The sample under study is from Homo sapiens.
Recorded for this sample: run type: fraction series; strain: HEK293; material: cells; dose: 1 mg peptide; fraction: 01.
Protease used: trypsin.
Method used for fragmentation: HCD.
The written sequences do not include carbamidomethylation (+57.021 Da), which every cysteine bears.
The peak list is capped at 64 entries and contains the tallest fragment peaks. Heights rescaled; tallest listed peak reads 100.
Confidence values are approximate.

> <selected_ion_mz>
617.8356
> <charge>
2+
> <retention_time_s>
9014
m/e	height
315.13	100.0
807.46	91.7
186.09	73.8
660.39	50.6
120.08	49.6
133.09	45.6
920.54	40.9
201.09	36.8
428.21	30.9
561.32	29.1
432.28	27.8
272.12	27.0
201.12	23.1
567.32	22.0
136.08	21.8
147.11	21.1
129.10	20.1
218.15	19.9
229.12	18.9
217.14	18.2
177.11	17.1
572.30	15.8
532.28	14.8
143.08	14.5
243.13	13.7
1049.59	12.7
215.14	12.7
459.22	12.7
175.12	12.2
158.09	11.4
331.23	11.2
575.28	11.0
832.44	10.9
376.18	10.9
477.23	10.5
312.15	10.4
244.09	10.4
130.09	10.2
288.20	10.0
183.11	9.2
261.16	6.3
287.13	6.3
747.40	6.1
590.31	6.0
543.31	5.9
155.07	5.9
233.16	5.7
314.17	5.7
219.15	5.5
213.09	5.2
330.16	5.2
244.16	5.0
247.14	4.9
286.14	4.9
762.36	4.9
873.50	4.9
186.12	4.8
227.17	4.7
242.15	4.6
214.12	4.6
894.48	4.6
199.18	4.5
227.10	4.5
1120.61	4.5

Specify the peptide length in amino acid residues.
11 amino acid residues.

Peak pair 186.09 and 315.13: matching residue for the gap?
The gap equals 129.04 and corresponds to glutamate (E), which has a residue mass of 129.04.

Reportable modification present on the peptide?
Yes, record carbamylation on the N-terminus.

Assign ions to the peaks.
147.11 y1 +K, 218.15 y2 +A, 331.23 y3 +I, 432.28 y4 +T, 561.32 y5 +E, 660.39 y6 +V, 807.46 y7 +F, 920.54 y8 +L, 1049.59 y9 +E, 186.09 b2 +(carb)-AA, 315.13 b3 +E, 428.21 b4 +L, 575.28 b5 +F, 129.10 y1-H2O, 130.09 y1-NH3, 201.12 y2-NH3, 543.31 y5-H2O, 158.09 a2, 287.13 a3, 201.09 int(AE), 215.14 int(TI), 219.15 int(FV-CO), 229.12 int(VE), 233.16 int(LF-CO), 243.13 int(EL), 247.14 int(FV), 261.16 int(LF), 312.15 int(VET-H2O), 314.17 int(AEL), 330.16 int(VET), 376.18 int(FVE), 477.23 int(FVET), 120.08 F immonium

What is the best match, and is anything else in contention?
(carb)-AAELFVETIAK, probability 99%

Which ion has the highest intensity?
Identity of m/z 315.13: b3 - the first 3 residues (AAE), charge 1+.

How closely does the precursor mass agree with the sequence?
m/z calculated: 617.8375. Resulting error: -3.1 ppm.